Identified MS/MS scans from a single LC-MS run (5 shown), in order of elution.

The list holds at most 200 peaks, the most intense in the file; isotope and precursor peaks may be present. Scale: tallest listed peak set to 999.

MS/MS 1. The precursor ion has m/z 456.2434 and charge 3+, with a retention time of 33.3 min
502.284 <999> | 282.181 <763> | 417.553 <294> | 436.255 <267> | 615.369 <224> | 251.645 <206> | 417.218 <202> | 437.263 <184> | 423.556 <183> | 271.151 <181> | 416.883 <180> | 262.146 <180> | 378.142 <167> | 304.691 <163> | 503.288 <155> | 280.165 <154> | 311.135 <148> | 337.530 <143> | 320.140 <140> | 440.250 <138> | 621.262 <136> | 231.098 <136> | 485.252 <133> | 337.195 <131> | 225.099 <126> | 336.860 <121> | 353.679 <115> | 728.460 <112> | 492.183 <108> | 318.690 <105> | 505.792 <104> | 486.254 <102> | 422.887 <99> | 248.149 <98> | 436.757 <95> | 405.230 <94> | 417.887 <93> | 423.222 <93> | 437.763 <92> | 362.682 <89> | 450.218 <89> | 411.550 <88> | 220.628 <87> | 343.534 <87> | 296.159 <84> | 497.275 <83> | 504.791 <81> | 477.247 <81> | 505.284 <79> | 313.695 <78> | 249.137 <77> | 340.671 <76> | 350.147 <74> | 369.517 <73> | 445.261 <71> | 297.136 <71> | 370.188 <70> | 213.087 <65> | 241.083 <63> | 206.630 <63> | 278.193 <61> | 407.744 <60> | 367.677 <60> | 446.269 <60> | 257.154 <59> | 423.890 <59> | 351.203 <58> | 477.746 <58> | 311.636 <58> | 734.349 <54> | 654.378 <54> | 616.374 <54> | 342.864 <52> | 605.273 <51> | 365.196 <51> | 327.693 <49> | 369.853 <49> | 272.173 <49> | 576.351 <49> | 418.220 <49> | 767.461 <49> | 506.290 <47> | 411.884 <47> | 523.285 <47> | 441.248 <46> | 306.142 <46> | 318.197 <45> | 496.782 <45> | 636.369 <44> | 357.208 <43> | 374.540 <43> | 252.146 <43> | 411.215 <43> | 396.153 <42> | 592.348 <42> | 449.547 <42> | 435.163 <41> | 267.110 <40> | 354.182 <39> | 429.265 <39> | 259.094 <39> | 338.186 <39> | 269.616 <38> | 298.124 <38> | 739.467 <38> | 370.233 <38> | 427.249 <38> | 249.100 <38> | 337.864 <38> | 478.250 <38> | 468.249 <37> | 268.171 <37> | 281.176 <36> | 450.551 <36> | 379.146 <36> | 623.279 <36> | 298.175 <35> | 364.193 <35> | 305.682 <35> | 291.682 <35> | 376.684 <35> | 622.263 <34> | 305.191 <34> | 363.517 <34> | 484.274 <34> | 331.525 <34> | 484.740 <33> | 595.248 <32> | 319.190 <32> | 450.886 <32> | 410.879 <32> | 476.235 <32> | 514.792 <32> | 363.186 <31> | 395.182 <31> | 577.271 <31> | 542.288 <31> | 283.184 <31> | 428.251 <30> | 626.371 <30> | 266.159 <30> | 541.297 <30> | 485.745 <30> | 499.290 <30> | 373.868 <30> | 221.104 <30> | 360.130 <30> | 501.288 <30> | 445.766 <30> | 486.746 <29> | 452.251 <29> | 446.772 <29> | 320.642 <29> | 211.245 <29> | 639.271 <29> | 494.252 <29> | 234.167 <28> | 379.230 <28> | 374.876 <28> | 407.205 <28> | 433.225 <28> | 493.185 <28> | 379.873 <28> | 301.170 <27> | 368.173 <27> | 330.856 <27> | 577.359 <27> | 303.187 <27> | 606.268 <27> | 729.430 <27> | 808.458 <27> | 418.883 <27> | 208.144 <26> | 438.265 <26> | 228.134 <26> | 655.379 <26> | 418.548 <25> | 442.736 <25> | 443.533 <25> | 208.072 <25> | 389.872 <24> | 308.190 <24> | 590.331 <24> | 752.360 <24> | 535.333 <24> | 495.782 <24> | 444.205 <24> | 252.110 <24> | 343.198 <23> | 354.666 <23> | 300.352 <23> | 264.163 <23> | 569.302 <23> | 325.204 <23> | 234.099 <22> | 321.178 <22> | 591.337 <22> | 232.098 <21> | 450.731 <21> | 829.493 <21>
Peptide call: R[+6.0201]AS[+79.9663]HTLLPSHR[+6.0201]
ID confidence: 99%
Matched intensity: 28%
Cleavages seen: 7 of 10
Species: Homo sapiens
What each peak is: 502.28 y4, 615.37 y5, 251.65 y4(2+), 271.15 b5-H3PO4(2+), 503.29 y4 M+1, 280.17 internal LPS-H2O, 311.14 b5-H2O(2+), 320.14 b5(2+), 440.25 b4-H3PO4, 621.26 b5-H2O, 485.25 y4-NH3, 728.46 y6, 405.23 y3, 220.63 b4-H3PO4(2+), 367.68 b6-H2O(2+), 311.64 b5-H2O(2+) M+1, 734.35 b6-H2O, 654.38 b6-H3PO4, 616.37 y5 M+1, 327.69 b6-H3PO4(2+), 767.46 b7-H3PO4, 318.20 y2, 252.15 y4(2+) M+1, 269.62 b4(2+), 298.18 internal LPS, 376.68 b6(2+), 622.26 b5-H2O M+1, 484.27 y4-H2O, 541.30 b5-H3PO4, 320.64 b5(2+) M+1, 639.27 b5, 234.17 b2, 433.23 b7(2+), 301.17 y2-NH3, 368.17 b6-NH3(2+), 303.19 b3-H3PO4, 655.38 b6-H3PO4 M+1, 308.19 y5(2+), 752.36 b6, 829.49 y7

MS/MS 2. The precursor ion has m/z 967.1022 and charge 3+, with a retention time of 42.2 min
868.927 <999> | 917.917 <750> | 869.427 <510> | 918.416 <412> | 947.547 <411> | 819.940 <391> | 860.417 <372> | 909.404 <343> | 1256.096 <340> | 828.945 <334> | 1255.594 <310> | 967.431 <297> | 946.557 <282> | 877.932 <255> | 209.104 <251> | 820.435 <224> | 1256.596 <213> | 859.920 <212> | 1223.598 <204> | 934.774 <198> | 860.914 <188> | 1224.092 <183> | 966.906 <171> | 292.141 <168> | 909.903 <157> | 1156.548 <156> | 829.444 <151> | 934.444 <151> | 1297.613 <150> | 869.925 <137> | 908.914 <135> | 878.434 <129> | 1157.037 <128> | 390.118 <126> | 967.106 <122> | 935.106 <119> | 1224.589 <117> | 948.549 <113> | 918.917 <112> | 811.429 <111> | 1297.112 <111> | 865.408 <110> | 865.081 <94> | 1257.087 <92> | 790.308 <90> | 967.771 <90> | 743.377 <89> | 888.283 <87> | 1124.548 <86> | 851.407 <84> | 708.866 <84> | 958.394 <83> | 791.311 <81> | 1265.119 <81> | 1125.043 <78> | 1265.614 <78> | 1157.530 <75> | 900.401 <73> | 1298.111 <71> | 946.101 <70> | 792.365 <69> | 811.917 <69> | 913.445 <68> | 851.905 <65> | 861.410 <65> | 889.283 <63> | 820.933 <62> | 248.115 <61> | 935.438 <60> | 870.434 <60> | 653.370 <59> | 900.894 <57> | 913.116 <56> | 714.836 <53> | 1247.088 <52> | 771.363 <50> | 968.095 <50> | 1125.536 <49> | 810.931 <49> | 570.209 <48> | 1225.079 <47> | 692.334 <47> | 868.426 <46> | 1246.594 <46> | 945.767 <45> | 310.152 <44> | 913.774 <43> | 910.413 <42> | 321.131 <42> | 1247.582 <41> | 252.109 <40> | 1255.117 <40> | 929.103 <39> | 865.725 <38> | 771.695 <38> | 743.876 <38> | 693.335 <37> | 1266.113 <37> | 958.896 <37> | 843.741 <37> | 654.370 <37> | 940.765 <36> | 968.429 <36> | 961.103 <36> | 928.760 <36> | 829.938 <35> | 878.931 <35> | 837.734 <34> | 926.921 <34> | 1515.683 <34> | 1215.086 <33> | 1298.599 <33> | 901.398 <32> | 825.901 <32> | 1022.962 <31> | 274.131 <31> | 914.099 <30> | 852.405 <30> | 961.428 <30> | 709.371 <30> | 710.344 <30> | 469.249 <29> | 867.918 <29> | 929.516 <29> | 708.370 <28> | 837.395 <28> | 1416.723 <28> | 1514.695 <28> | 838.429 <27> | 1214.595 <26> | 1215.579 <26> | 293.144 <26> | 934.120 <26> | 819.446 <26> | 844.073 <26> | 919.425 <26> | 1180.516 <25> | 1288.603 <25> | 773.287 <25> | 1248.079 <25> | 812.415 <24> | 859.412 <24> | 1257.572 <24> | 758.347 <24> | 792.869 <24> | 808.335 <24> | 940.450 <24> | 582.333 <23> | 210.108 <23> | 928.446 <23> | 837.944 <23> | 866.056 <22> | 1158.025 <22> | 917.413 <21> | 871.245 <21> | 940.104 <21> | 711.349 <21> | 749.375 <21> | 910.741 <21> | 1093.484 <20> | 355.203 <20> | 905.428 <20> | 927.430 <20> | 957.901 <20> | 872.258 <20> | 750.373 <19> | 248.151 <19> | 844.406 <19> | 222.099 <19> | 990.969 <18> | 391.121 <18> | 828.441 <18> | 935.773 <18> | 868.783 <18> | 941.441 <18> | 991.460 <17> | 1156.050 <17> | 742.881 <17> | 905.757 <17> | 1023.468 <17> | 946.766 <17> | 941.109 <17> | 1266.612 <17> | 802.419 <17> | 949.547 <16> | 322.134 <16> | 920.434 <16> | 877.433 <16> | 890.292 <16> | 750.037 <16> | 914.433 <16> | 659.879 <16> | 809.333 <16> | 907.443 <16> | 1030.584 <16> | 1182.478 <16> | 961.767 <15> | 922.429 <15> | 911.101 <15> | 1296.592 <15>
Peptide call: AHT[+79.9663]PTPGIYM[+15.9949]GR[+6.0201]PTHSGGGGGGGGGGGGGGGGR[+6.0201]
ID confidence: 85%
Matched intensity: 26%
Cleavages seen: 9 of 32
Species: Homo sapiens
What each peak is: 1256.10 y30(2+) M+1, 1255.59 y30(2+), 209.10 b2, 1256.60 y30(2+) M+2, 1223.60 y30-CH4SO(2+), 934.77 prec-H3PO4(3+) M+1, 1224.09 y30-CH4SO(2+) M+1, 292.14 b3-H3PO4, 1156.55 y28(2+), 934.44 prec-H3PO4(3+), 1297.61 y31-H3PO4(2+) M+1, 390.12 b3, 967.11 prec(3+), 935.11 prec-H3PO4(3+) M+2, 1224.59 y30-CH4SO(2+) M+2, 1297.11 y31-H3PO4(2+), 1257.09 y30(2+) M+3, 1124.55 y28-CH4SO(2+), 1125.04 y28-CH4SO(2+) M+1, 1298.11 y31-H3PO4(2+) M+2, 946.10 prec-CH4SO(3+) M+1, 935.44 prec-H3PO4(3+) M+3, 1247.09 y30-H2O(2+) M+1, 1125.54 y28-CH4SO(2+) M+2, 570.21 b5-H2O, 868.43 y23(2+) M+1, 1246.59 y30-H2O(2+), 945.77 prec-CH4SO(3+), 1247.58 y30-H2O(2+) M+2, 961.10 prec-H2O(3+), 837.73 y30(3+) M+1, 1515.68 y21, 1022.96 y25(2+), 867.92 y23(2+), 837.40 y30(3+), 293.14 b3-H3PO4 M+1, 1180.52 y18, 1248.08 y30-H2O(2+) M+3, 758.35 y21(2+), 940.45 b19-H3PO4(2+), 210.11 b2 M+1, 1093.48 y17, 990.97 y25-CH4SO(2+), 391.12 b3 M+1, 742.88 b14-H3PO4(2+), 1023.47 y25(2+) M+1, 922.43 y14

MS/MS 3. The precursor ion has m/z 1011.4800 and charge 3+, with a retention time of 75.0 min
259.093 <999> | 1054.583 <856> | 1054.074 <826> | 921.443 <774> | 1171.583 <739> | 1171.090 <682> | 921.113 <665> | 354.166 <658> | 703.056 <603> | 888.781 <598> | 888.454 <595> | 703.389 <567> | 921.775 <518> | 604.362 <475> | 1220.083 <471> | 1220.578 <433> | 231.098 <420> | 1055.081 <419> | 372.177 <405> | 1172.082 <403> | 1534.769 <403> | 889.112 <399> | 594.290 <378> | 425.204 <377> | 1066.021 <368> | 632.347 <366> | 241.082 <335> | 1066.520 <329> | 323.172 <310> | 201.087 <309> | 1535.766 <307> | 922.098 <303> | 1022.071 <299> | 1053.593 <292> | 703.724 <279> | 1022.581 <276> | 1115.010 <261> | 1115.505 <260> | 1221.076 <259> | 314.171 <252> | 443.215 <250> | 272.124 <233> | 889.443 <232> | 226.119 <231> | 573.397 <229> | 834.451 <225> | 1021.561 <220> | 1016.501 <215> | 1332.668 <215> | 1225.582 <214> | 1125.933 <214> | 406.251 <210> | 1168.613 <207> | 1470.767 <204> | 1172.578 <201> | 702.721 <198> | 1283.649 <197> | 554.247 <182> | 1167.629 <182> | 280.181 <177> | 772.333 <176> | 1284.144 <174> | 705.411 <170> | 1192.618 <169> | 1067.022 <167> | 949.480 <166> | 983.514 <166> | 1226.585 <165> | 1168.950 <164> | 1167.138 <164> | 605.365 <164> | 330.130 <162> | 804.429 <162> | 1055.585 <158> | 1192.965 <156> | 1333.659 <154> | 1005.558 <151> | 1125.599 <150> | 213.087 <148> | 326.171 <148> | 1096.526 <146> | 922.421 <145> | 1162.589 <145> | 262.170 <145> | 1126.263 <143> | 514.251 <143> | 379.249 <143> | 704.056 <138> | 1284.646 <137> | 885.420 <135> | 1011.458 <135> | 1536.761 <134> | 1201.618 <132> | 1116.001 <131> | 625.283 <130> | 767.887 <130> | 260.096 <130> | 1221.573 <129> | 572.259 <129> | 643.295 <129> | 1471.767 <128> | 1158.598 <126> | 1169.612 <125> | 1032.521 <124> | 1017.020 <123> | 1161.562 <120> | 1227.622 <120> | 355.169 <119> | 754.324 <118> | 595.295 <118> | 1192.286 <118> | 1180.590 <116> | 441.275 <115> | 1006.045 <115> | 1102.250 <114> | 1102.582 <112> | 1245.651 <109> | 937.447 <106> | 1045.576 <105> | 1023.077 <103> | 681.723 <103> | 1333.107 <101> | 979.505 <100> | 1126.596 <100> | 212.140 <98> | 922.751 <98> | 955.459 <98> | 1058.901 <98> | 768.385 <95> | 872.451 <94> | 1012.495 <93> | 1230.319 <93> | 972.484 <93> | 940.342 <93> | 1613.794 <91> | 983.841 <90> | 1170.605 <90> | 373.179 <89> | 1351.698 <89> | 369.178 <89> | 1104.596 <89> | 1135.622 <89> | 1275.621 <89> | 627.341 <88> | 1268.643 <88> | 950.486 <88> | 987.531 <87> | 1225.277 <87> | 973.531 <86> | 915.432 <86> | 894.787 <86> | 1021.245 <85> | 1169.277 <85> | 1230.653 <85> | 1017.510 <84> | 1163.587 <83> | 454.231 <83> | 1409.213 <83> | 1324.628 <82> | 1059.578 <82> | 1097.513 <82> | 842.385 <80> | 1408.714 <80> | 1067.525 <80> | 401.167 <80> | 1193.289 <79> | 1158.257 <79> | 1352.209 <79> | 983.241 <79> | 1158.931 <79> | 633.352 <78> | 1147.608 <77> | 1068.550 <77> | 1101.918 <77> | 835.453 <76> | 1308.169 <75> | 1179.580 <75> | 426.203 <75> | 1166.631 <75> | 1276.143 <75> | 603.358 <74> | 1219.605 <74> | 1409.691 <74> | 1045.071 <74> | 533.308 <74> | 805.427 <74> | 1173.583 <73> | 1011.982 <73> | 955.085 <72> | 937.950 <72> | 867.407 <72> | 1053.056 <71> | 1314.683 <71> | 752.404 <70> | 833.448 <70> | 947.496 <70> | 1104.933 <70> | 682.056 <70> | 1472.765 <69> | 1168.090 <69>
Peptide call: VGDPPQPLPEEPMEVQGAER[+6.0201]AS[+79.9663]PEPQR[+6.0201]
ID confidence: 90%
Matched intensity: 27%
Cleavages seen: 7 of 26
Species: Homo sapiens
What each peak is: 921.44 y24(3+) M+1, 1171.58 y21-H3PO4(2+) M+1, 1171.09 y21-H3PO4(2+), 921.11 y24(3+), 888.45 y16-H3PO4(2+), 921.78 y24(3+) M+2, 1220.08 y21(2+), 1220.58 y21(2+) M+1, 1172.08 y21-H3PO4(2+) M+2, 594.29 b6, 1066.02 y19-H3PO4(2+), 632.35 y5, 1066.52 y19-H3PO4(2+) M+1, 323.17 internal PPQ, 1115.01 y19(2+), 1115.51 y19(2+) M+1, 1221.08 y21(2+) M+2, 272.12 b3, 406.25 y3, 1172.58 y21-H3PO4(2+) M+3, 1283.65 y23-H3PO4(2+), 1284.14 y23-H3PO4(2+) M+1, 1067.02 y19-H3PO4(2+) M+2, 804.43 b8, 1284.65 y23-H3PO4(2+) M+2, 1116.00 y19(2+) M+2, 1221.57 y21(2+) M+3, 595.30 b6 M+1, 937.45 y16(2+), 369.18 b4, 1067.53 y19-H3PO4(2+) M+3, 401.17 internal R[+6.0201]AS[+79.9663], 633.35 y5 M+1, 533.31 internal PPQPL, 805.43 b8 M+1, 937.95 y16(2+) M+1

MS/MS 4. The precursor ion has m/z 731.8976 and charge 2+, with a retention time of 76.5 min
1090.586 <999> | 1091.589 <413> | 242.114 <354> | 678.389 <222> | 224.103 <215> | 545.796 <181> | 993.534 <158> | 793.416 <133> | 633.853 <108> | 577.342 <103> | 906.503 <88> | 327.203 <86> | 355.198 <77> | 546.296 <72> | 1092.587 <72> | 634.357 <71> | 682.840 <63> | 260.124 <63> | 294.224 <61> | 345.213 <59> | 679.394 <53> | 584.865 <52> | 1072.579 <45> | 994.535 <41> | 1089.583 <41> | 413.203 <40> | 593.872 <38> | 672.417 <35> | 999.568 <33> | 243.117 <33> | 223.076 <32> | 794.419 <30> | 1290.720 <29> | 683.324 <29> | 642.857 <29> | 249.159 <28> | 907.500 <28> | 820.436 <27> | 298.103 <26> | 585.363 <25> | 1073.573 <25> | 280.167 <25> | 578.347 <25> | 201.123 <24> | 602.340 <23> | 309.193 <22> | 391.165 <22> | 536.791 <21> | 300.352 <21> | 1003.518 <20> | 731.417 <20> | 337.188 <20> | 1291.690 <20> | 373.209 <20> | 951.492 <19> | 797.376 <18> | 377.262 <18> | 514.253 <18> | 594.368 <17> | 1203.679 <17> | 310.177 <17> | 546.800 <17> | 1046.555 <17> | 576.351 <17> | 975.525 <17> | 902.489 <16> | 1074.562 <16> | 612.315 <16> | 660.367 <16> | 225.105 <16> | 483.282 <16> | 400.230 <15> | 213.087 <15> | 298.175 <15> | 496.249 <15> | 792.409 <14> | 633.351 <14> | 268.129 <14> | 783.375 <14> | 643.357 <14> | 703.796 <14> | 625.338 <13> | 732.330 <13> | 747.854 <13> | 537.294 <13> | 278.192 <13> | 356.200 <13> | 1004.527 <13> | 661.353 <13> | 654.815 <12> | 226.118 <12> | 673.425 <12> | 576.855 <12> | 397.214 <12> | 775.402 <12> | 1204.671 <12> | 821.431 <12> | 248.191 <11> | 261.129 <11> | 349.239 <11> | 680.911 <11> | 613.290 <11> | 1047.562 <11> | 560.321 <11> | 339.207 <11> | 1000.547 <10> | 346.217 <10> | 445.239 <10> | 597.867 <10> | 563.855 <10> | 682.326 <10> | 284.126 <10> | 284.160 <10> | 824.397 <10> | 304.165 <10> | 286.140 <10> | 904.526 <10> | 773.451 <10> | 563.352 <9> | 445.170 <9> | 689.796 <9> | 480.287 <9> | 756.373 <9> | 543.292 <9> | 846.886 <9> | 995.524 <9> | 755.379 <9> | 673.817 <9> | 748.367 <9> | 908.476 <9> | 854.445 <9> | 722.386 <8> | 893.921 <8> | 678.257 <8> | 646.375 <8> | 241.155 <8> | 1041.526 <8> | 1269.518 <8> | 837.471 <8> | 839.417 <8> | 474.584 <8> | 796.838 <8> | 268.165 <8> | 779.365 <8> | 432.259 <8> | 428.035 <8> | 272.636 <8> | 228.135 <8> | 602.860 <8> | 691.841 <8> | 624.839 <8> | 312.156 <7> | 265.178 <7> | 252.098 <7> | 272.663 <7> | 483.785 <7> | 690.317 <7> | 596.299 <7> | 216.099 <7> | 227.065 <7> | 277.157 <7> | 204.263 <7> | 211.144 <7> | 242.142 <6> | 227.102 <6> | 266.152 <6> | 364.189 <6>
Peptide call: ATSLPSLDTPGELR[+6.0201]
ID confidence: 99%
Matched intensity: 63%
Cleavages seen: 9 of 13
Species: Homo sapiens
What each peak is: 1090.59 y10, 1091.59 y10 M+1, 242.11 b3-H2O, 678.39 y6, 545.80 y10(2+), 993.53 y9, 793.42 y7, 577.34 y5, 906.50 y8, 355.20 b4-H2O, 546.30 y10(2+) M+1, 1092.59 y10 M+2, 260.12 b3, 294.22 y2, 345.21 a4, 679.39 y6 M+1, 1072.58 y10-H2O, 994.54 y9 M+1, 413.20 internal PSLD, 243.12 b3-H2O M+1, 794.42 y7 M+1, 907.50 y8 M+1, 280.17 internal SLP-H2O, 578.35 y5 M+1, 201.12 internal SL, 602.34 y11(2+), 536.79 y10-H2O(2+), 373.21 b4, 514.25 internal PSLDT, 1203.68 y11, 546.80 y10(2+) M+2, 975.53 y9-H2O, 298.18 internal SLP, 537.29 y10-H2O(2+) M+1, 356.20 b4-H2O M+1, 397.21 y7(2+), 775.40 y7-H2O, 261.13 b3 M+1, 346.22 a4 M+1, 445.24 y8-NH3(2+), 284.13 internal PGE, 480.29 y4, 211.14 internal LP

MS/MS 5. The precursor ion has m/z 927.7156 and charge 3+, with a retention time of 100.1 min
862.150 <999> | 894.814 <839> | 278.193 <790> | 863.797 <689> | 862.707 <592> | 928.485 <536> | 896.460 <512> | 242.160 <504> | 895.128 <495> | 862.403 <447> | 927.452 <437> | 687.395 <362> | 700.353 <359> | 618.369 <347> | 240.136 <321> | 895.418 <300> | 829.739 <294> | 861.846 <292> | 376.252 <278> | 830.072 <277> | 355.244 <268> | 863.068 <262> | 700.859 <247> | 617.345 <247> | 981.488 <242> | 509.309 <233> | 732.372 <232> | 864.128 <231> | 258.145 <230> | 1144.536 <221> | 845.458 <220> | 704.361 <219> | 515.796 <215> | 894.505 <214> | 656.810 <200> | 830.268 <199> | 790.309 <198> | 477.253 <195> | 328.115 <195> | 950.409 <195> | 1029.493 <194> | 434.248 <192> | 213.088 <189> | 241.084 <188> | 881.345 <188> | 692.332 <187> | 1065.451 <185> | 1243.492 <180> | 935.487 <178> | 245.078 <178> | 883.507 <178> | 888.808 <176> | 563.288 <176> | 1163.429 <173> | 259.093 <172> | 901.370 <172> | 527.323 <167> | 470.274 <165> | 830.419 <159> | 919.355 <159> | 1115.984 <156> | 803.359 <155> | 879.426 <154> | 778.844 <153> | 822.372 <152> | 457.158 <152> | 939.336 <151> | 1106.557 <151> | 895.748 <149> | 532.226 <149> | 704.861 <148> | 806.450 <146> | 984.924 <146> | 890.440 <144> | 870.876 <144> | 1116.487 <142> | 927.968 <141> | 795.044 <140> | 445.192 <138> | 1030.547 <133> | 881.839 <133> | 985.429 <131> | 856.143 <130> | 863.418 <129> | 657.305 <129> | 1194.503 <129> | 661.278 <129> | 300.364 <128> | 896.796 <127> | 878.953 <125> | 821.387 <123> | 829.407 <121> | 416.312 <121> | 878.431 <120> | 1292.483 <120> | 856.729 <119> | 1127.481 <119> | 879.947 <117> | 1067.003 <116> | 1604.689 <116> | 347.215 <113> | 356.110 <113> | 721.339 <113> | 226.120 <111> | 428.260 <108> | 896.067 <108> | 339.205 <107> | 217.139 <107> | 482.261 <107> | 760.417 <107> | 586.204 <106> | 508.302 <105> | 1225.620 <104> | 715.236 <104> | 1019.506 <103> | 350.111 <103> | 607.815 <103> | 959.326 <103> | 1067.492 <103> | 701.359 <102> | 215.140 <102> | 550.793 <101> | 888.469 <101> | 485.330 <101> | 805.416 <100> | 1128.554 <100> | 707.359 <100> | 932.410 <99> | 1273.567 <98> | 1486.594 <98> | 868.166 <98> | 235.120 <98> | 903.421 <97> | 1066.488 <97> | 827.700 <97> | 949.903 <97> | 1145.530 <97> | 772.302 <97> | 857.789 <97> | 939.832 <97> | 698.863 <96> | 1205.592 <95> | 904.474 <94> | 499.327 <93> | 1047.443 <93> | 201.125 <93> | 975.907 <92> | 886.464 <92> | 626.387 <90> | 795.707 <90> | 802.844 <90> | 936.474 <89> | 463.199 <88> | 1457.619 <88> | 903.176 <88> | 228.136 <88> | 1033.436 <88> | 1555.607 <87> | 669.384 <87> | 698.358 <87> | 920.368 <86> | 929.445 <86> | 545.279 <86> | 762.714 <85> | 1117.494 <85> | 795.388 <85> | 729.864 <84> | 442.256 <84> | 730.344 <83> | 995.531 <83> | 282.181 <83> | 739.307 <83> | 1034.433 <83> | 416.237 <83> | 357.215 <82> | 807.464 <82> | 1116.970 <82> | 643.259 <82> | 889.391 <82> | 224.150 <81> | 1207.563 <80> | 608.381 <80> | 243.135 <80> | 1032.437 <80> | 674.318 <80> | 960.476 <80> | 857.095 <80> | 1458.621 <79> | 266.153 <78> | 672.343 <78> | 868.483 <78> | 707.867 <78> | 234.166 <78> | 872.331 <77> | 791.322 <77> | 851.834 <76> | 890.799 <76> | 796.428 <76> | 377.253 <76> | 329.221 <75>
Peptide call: GSLVGLVDYPDDEEEDEEEESS[+79.9663]PR[+6.0201]
ID confidence: 99%
Matched intensity: 18%
Cleavages seen: 14 of 23
Species: Homo sapiens
What each peak is: 278.19 y2, 240.14 b3-H2O, 509.31 b6-H2O, 258.15 b3, 790.31 y6, 328.12 internal PDD, 950.41 y8-H3PO4, 434.25 y4-H3PO4, 692.33 y6-H3PO4, 1065.45 y9-H3PO4, 563.29 y5-H3PO4, 1163.43 y9, 527.32 b6, 919.36 y7, 457.16 internal PDDE, 939.34 y15(2+), 532.23 y4, 445.19 y3, 1194.50 y10-H3PO4, 661.28 y5, 821.39 y7-H3PO4, 1292.48 y10, 347.22 y3-H3PO4, 339.21 b4-H2O, 586.20 internal PDDEE, 772.30 y6-H2O, 939.83 y15(2+) M+1, 904.47 b9, 499.33 a6, 886.46 b9-H2O, 626.39 b7, 357.22 b4, 643.26 y5-H2O, 608.38 b7-H2O, 890.80 y14(2+), 329.22 a4

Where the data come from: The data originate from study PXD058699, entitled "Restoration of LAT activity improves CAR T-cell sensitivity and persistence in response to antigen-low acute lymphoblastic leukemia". Taxonomy: Homo sapiens. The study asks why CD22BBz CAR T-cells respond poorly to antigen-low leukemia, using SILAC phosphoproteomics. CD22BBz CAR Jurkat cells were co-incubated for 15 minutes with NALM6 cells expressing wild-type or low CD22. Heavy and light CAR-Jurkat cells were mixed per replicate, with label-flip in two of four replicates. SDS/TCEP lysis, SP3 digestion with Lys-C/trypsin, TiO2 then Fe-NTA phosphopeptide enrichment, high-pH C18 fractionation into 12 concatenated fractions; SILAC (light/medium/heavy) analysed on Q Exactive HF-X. Recorded for this sample: strain: Jurkat (CD22BBz CAR clone) co-incubated with NALM6; material: cells; time: 15 min co-incubation; extract: phosphopeptides (TiO2 and Fe-NTA enrichment); fraction: high pH fraction 11. Cleavage enzyme: trypsin. Instrument used: Q Exactive HF-X. Fragmentation used: HCD.